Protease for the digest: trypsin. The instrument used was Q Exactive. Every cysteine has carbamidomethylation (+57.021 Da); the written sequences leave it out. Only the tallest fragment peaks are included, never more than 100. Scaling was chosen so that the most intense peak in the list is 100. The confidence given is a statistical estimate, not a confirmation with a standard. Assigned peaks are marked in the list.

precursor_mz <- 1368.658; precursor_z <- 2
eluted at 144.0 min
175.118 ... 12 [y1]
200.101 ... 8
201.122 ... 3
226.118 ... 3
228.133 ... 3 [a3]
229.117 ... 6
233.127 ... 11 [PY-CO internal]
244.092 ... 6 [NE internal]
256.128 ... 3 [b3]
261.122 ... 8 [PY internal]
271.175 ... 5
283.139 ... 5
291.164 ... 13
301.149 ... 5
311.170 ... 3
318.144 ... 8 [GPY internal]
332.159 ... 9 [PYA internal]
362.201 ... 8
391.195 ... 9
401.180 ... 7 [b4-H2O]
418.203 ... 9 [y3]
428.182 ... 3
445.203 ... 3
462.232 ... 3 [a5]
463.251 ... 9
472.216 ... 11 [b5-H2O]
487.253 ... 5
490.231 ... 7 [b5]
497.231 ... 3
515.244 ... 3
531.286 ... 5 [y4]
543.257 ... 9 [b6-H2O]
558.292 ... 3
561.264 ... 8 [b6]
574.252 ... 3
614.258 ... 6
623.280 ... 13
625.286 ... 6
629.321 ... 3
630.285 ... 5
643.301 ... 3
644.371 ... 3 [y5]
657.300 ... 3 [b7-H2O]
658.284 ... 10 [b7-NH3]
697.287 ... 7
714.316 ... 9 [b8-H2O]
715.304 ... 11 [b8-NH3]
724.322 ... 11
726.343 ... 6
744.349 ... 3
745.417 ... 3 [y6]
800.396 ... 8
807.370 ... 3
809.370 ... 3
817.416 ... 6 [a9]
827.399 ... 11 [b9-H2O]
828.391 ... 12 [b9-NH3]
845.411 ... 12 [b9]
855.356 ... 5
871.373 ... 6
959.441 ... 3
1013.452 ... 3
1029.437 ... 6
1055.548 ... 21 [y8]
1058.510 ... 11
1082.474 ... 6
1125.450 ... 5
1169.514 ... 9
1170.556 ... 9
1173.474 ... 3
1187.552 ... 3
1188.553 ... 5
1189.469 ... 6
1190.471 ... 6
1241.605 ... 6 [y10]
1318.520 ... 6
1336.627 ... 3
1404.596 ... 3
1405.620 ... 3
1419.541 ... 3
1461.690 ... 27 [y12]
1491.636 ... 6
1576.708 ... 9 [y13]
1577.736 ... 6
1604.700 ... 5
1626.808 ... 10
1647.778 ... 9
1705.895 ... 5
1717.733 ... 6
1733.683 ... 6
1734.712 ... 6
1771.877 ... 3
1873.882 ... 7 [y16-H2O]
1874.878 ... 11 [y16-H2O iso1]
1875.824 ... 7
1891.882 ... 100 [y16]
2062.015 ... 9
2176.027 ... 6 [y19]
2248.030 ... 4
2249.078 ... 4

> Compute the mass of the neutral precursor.
Neutral mass: 2735.301 Da; formula: (m/z − 1.00728) × 2.

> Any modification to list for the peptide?
No, nothing to report.

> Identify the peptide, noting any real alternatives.
TGPYAANGIPFADGYADYFTLLNER [0.99]